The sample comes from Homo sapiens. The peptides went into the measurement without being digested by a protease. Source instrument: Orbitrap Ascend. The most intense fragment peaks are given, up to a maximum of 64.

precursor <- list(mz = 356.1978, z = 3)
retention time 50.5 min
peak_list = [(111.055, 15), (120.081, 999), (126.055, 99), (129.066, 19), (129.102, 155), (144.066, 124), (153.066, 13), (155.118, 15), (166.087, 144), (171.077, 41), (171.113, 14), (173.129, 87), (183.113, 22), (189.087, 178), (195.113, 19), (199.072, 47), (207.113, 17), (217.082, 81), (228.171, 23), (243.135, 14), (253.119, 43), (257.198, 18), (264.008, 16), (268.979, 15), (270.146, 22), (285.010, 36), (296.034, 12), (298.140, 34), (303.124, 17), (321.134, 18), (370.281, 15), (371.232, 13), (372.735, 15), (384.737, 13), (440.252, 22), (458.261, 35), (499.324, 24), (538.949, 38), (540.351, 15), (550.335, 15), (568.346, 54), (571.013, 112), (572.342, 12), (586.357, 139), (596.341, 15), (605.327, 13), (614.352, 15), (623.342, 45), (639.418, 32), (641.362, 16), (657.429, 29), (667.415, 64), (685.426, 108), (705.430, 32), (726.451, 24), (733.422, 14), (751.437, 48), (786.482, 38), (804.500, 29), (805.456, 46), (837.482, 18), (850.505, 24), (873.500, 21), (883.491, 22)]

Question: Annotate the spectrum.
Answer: 120.081 (Imm-F); 189.087 (a2); 166.087 (y1); 685.426 (b6); 217.082 (b2); 667.415 (b6-18); 751.437 (y6); 199.072 (b2-18); 623.342 (y5); 253.119 (y2); 458.261 (KIES internal); 298.140 (b3-18); 657.429 (a6); 499.324 (KKIE internal); 850.505 (y7); 228.171 (VK internal); 883.491 (b8-18); 257.198 (KK internal); 370.281 (KKI internal); 243.135 (IE internal); 733.422 (y6-18); 605.327 (y5-18); 371.232 (KIE internal); 572.342 (b5)

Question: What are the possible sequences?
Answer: DTVKKIESF
Match probability: 99%

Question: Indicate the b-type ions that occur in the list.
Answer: b2, b5 and b6.

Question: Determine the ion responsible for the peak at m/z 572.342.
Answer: m/z 572.342 is assigned as b5, that is, the first 5 residues (DTVKK), charge 1+.